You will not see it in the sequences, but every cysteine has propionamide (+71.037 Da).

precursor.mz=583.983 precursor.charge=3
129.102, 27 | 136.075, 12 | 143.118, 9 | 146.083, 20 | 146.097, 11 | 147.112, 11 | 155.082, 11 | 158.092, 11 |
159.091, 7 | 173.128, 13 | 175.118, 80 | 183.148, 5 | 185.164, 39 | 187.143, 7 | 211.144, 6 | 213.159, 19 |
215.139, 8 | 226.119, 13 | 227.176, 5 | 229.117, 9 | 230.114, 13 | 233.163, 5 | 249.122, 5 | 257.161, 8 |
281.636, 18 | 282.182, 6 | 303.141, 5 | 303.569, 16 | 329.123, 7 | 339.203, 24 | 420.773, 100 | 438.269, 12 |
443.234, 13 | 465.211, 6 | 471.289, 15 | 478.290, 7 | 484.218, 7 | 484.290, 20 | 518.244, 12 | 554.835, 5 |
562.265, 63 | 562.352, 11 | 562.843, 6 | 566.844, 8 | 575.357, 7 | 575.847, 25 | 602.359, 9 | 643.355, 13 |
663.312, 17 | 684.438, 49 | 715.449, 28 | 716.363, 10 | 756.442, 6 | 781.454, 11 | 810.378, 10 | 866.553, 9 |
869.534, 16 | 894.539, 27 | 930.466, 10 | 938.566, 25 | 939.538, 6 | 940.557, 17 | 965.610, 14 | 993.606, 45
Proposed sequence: KGVLFGLPGAFTPGCSK 99%
Mods: only the fixed ones | Molecular formula: C81H128N20O21S | Monoisotopic mass: 1748.9284 Da | Bond coverage: 7 of 16
Marked peaks: 129.102 is y1-H2O+, 147.112 is y1+, 281.636 is y5++, 465.211 is y4+, 518.244 is y10++, 562.265 is y5+, 602.359 is b6+, 663.312 is y6+, 715.449 is b7+, 810.378 is y7+, 940.557 is b10+

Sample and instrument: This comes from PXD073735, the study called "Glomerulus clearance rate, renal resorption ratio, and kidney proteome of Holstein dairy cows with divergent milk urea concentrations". Origin (species): Bos taurus. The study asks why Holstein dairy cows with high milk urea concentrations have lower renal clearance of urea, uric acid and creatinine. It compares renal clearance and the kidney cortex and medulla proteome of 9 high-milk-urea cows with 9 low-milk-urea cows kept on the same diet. Sample details: strain: German Holstein; material: kidney cortex and medulla; medium: total mixed ration, 15% crude protein. Proteolysis was carried out with trypsin. The instrument used was Q Exactive HF.